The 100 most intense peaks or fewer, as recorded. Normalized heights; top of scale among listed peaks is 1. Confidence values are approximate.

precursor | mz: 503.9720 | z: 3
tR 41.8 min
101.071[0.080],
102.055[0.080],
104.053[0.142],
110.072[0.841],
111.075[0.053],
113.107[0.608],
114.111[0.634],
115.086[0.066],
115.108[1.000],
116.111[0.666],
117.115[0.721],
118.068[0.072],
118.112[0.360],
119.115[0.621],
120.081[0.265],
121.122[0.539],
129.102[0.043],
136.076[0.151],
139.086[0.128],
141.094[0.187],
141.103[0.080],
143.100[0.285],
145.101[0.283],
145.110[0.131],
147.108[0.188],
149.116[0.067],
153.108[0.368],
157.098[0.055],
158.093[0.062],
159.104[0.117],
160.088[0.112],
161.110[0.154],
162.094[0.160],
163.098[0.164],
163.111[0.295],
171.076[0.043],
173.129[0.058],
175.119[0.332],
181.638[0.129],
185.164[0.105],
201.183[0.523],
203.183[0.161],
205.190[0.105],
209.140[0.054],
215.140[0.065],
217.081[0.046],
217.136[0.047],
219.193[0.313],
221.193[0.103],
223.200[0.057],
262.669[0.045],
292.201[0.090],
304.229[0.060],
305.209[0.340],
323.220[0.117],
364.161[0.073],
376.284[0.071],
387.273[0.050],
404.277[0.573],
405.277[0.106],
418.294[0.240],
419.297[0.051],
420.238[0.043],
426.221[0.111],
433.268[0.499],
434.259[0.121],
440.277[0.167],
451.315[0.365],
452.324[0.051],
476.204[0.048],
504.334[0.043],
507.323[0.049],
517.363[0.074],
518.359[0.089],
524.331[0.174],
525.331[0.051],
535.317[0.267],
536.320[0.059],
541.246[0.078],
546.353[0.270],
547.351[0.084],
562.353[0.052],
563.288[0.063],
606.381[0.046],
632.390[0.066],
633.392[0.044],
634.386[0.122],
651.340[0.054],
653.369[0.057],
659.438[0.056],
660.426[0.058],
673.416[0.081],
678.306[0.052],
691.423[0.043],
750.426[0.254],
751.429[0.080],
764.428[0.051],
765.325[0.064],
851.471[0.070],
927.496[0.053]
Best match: (+304.21)-QLLTPEHVLR - confident
Molecular formula: C61[13C]7H116N19[15N]O18
Monoisotopic mass: 1508.8982 Da
Error: -2.6 ppm
Protein match: Agrin (AGRN, O00468)
Organism: Homo sapiens
Neutral mass: 1508.894 Da
Residues whose order the peaks leave open: V8-L9
Assignments: imm Q = 101.071 | imm E = 102.055 | imm H = 110.072 | imm H+i = 111.075 | tag reporter = 113.107 | tag reporter = 114.111 | tag reporter = 115.108 | tag reporter = 116.111 | tag reporter = 117.115 | tag reporter = 118.112 | tag reporter = 119.115 | tag reporter = 121.122 | y1-17 = 158.093 | y1 = 175.119 | y4(2+) = 262.669 | int(PEH) = 364.161 | y3 = 387.273 | b1 = 433.268 | a2 = 518.359 | y4 = 524.331 | y4+i = 525.331 | b2 = 546.353 | b2+i = 547.351 | y5 = 653.369 | b3 = 659.438 | y6 = 750.426 | y6+i = 751.429 | y7 = 851.471
Probable second peptide in the scan: (+304.21)-VMVIVTDGESHDNHR (4+), giving y3 = 426.221 | b2 = 535.317 | y4 = 541.246 | b3 = 634.386 | y5 = 678.306

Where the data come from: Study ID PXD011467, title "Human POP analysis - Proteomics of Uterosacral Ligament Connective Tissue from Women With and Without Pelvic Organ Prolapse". The sample under study is from Homo sapiens. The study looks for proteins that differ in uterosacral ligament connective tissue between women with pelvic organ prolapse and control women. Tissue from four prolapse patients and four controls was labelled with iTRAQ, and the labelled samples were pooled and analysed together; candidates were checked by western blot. Sample details: material: uterosacral ligament connective tissue. Digestion: trypsin. The mass spectrometer used for acquisition was Q Exactive.